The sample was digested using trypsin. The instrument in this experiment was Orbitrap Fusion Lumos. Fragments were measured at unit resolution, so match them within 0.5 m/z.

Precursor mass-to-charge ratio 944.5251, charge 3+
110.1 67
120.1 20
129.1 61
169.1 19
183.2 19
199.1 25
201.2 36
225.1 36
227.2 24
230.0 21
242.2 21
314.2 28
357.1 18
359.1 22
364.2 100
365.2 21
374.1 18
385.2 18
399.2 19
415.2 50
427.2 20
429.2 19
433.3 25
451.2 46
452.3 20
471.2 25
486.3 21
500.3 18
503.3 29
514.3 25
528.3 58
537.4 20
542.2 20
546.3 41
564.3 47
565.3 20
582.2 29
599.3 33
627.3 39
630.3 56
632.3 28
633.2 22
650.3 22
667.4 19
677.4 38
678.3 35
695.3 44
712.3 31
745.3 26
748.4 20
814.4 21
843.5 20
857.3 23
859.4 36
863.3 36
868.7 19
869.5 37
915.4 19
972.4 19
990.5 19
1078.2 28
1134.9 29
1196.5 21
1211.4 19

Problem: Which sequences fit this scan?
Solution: {"LLHSLIAELKPEM(+15.99)SGPALAVIENLEK": "very strong, 99%"}

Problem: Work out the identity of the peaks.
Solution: [(110.1, "imm H"), (129.1, "y1-H2O"), (199.1, "a2"), (227.2, "b2"), (364.2, "b3"), (365.2, "b3 iso1"), (433.3, "b4-H2O"), (451.2, "b4"), (503.3, "y4"), (546.3, "b5-H2O or b15 3+"), (564.3, "b5"), (565.3, "b5 iso1"), (627.3, "y12 2+"), (632.3, "y5"), (677.4, "b6"), (745.3, "y6"), (748.4, "b7"), (857.3, "y16 2+"), (859.4, "b8-H2O"), (869.5, "y24 3+"), (915.4, "y8"), (990.5, "b9"), (1078.2, "y20 2+"), (1134.9, "y21 2+"), (1196.5, "y11")]

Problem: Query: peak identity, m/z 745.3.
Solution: The m/z 745.3 peak is y6, meaning the last 6 residues (IENLEK), charge 1+.

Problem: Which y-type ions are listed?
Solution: y4, y5, y6, y8, y11, y12, y16, y20, y21 and y24.